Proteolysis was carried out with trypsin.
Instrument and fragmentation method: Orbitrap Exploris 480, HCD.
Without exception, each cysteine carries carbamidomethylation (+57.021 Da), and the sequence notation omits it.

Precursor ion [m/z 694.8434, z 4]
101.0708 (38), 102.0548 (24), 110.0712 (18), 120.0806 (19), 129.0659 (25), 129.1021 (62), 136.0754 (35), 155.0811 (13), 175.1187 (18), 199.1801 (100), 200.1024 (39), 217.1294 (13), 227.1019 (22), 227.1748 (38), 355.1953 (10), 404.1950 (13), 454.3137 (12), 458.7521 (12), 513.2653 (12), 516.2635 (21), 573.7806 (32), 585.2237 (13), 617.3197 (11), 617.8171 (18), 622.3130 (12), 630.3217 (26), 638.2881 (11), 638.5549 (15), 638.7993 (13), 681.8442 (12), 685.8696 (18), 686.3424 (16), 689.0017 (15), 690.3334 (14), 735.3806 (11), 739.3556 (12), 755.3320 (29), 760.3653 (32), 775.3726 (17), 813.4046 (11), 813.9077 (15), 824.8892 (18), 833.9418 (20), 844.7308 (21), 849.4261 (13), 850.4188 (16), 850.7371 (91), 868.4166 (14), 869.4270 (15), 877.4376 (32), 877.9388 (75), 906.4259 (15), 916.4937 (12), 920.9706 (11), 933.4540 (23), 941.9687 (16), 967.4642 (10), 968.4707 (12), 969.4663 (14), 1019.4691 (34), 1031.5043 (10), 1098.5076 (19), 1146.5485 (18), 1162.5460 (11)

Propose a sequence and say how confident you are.
LLPEKGTPEYEEMIN[+0.9840]N[+0.9840]HEKAYLR
Match confidence: high

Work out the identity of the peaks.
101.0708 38 n/a
102.0548 24 imm. E
110.0712 18 imm. H
120.0806 19 n/a
129.0659 25 n/a
129.1021 62 n/a
136.0754 35 imm. Y
155.0811 13 n/a
175.1187 18 y1
199.1801 100 a2
200.1024 39 n/a
217.1294 13 n/a
227.1019 22 int PE
227.1748 38 b2
355.1953 10 int PEK
404.1950 13 n/a
454.3137 12 n/a
458.7521 12 y7++
513.2653 12 int PEKGT
516.2635 21 y8++
573.7806 32 y9++
585.2237 13 n/a
617.3197 11 n/a
617.8171 18 n/a
622.3130 12 n/a
630.3217 26 y10++
638.2881 11 n/a
638.5549 15 n/a
638.7993 13 n/a
681.8442 12 n/a
685.8696 18 n/a
686.3424 16 n/a
689.0017 15 n/a
690.3334 14 precursor-H2O++++
735.3806 11 n/a
739.3556 12 n/a
755.3320 29 n/a
760.3653 32 y12++
775.3726 17 y19+++
813.4046 11 n/a
813.9077 15 n/a
824.8892 18 y13++
833.9418 20 n/a
844.7308 21 n/a
849.4261 13 n/a
850.4188 16 n/a
850.7371 91 y21+++
868.4166 14 n/a
869.4270 15 n/a
877.4376 32 n/a
877.9388 75 n/a
906.4259 15 y14++
916.4937 12 y7
920.9706 11 n/a
933.4540 23 n/a
941.9687 16 n/a
967.4642 10 n/a
968.4707 12 n/a
969.4663 14 n/a
1019.4691 34 y16++
1031.5043 10 n/a
1098.5076 19 y18++
1146.5485 18 y9
1162.5460 11 y19++

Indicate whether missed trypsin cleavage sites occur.
Yes: after K5 and K19 (2 in all).